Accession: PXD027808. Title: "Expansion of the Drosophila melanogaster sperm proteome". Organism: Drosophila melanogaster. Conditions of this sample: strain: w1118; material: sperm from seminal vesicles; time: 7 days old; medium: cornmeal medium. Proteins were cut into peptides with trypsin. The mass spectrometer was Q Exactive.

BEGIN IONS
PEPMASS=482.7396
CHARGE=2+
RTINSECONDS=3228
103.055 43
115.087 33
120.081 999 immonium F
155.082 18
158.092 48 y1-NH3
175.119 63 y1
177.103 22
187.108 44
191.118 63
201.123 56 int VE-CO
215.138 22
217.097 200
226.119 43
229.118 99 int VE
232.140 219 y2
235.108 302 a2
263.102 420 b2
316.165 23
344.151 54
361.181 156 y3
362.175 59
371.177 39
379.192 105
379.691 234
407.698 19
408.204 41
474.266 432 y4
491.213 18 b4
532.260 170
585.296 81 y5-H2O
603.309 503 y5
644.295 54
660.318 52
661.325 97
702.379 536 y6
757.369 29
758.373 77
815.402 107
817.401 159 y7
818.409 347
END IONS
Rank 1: FDVEIEGR
Certainty: 0.99
Molecular formula: C42H65N11O15 | Calculated mass: 963.4662 Da | Mass error: -1.6 ppm | Share of listed intensity explained: 67% | Protein's organism: Drosophila melanogaster | Order not shown by the fragments: none